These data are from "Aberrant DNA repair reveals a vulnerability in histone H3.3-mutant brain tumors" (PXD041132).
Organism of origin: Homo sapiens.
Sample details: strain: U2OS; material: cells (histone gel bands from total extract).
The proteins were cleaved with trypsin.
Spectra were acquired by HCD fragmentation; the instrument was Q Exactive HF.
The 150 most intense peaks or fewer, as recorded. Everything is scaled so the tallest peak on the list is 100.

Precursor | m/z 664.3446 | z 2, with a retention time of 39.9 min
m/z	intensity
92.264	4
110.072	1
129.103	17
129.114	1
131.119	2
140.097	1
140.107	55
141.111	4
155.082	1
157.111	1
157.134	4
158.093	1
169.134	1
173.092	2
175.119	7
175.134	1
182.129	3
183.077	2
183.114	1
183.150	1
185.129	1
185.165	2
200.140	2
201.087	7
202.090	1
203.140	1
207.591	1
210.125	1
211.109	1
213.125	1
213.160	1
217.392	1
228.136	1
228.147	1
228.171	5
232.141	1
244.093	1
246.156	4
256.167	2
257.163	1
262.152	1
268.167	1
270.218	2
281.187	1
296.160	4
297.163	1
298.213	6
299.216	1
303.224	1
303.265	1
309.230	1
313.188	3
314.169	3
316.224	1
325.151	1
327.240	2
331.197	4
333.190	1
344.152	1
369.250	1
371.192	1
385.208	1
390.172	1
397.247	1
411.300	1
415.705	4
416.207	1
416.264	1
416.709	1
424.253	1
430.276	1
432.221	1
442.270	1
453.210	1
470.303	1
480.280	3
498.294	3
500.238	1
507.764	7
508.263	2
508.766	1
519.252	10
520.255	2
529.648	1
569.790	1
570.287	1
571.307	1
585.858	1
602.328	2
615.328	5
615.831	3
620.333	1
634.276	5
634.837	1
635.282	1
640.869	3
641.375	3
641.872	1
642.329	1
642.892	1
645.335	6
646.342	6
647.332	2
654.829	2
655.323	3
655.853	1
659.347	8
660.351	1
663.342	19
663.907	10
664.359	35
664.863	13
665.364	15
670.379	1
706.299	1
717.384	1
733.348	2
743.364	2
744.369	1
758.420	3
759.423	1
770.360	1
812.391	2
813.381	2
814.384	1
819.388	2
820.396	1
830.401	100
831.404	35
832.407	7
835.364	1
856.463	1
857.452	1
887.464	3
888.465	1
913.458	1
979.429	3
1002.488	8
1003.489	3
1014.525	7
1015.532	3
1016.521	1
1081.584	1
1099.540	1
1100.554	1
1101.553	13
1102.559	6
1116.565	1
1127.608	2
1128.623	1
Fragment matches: 175.119 = y1+, 246.156 = y2+, 432.221 = y4+, 519.252 = y5+, 634.276 = y6+, 733.348 = y7+, 830.401 = y8+, 415.705 = y8++, 1014.525 = y9+, 507.764 = y9++, 1127.608 = y10+, 201.087 = b2+, 314.169 = b3+, 498.294 = b4+, 158.093 = y1-NH3+, 228.147 = y2-H2O+, 812.391 = y8-H2O+, 813.381 = y8-NH3+, 183.077 = b2-H2O+, 296.160 = b3-H2O+, 480.280 = b4-H2O+, 173.092 = a2+, 157.134 = internal AL-CO, 185.129 = internal AL, 270.218 = internal LK(prop)-CO, 298.213 = internal LK(prop), 369.250 = internal ALK(prop), 129.114 = R immonium, 202.090 = b2+ isotope, 297.163 = b3-H2O+ isotope, 299.216 = internal LK(prop) isotope, 416.207 = y8++ isotope, 416.709 = y8++ 2nd isotope, 508.263 = y9++ isotope, 508.766 = y9++ 2nd isotope, 520.255 = y5+ isotope, 635.282 = y6+ isotope, 814.384 = y8-NH3+ isotope, 831.404 = y8+ isotope, 832.407 = y8+ 2nd isotope, 1015.532 = y9+ isotope
Matches: {"EALK(prop)PVDSGEAR": "fairly high"}
Mods: propionylation on K4
Molecular formula: C56H94N16O21
Monoisotopic mass: 1326.6779 Da
Error: -2.5 ppm
Bonds covered: 9 of 11
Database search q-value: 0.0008
Taxon: Homo sapiens
Observed mass: 1326.675 Da
Order not shown by the fragments: E1-A2, G9-E10